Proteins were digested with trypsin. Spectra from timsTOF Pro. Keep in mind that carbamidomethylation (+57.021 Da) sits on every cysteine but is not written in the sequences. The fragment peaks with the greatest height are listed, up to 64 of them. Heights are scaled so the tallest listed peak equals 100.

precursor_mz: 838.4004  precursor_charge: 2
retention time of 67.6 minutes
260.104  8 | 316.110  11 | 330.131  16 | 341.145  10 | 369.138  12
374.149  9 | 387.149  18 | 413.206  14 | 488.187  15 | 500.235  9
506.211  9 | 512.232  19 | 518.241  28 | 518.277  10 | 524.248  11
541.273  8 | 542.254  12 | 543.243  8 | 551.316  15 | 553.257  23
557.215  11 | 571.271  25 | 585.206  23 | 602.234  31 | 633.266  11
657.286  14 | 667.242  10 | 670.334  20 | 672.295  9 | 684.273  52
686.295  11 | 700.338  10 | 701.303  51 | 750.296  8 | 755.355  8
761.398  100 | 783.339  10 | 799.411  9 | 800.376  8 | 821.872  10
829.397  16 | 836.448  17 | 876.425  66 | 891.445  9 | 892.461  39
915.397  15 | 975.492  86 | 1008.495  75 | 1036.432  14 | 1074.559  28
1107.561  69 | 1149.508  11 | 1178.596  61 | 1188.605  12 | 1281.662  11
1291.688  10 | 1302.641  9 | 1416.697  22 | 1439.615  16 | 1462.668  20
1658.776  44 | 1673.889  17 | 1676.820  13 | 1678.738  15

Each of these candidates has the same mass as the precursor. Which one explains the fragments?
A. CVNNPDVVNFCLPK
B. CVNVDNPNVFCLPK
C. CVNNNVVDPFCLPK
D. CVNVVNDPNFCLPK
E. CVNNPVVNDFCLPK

Option C: CVNNNVVDPFCLPK. Compare the matched b and y ions: 6 for A, 4 for B, 14 for C, 4 for D and 6 for E.

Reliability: 99%
Fragment matches:
260.104	b_2
374.149	b_3
488.187	b_4
518.241	PFCL internal
585.206	b_5-NH3
602.234	b_5
684.273	b_6-NH3
700.338	y_12-NH3²⁺
701.303	b_6
761.398	y_6
783.339	b_7-NH3
800.376	b_7
829.397	prec-H2O²⁺
876.425	y_7
915.397	b_8
975.492	y_8
1074.559	y_9
1188.605	y_10
1302.641	y_11
1416.697	y_12